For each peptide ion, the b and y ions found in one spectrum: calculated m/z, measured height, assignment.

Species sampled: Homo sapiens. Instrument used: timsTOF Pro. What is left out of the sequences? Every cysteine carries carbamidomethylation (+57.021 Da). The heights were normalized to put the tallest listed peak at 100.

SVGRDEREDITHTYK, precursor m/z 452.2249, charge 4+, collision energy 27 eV
310.176	38	y2+
400.230	29	b4+
411.224	25	y3+
465.225	51	b8++
515.257	67	b5+
522.739	67	b9++
548.283	38	y4+
579.281	100	b10++
629.805	60	b11++
644.300	36	b6+
649.330	37	y5+
698.334	36	b12++

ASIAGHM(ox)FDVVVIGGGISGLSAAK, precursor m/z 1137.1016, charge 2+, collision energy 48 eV
546.325	100	y6+
684.313	66	b7+
860.484	30	y10+
1030.589	20	y12+
1045.477	23	b10+
1228.726	41	y14+

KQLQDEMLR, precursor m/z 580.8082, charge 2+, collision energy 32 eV
257.161	11	b2+
288.203	6	y2+
370.245	12	b3+
419.243	18	y3+
498.303	14	b4+
548.286	48	y4+
613.330	5	b5+
663.313	14	y5+
742.373	13	b6+
791.372	47	y6+
873.413	17	b7+
904.456	100	y7+
986.498	10	b8+
1032.514	68	y8+